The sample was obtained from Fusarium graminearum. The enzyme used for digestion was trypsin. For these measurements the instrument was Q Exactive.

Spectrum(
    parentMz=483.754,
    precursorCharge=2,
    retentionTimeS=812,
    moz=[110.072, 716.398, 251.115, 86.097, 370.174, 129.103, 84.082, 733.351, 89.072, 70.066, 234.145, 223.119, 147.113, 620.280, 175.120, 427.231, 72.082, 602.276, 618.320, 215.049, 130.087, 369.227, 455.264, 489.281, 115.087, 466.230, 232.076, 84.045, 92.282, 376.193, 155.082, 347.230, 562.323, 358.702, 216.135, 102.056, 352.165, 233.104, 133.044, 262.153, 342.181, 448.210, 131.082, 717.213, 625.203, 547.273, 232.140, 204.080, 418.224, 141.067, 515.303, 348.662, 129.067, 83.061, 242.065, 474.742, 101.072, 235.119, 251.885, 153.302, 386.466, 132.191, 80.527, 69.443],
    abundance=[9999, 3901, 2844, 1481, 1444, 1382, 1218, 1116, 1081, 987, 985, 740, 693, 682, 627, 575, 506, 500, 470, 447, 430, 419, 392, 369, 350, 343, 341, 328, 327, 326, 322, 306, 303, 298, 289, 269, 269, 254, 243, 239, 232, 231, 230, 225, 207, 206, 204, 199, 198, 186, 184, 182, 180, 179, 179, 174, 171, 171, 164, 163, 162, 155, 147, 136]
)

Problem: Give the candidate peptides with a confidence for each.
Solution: [Acetyl]-AHPGSQISK - very high, 99%

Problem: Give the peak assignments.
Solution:
147.113  y1
234.145  y2
347.230  y3
562.323  y5
716.398  y7
358.702  y7++
427.231  y8++
251.115  b2
620.280  b6
129.103  y1-H2O
130.087  y1-NH3
216.135  y2-H2O
418.224  y8-H2O++
233.104  b2-H2O
223.119  a2
155.082  PG internal
235.119  HP internal
370.174  PGSQ internal
70.066  imm(P)
84.045  imm(Q-NH3)
84.082  imm(K-NH3)
86.097  imm(L/I)
101.072  imm(Q)
110.072  imm(H)
Likely also present: AC[Carbamidomethyl]DELNSR, charge 2, m/z 482.71; its peaks: y1 175.120, b2 232.076, y2 262.153, y3 376.193, y4 489.281, y5 618.320, y6 733.351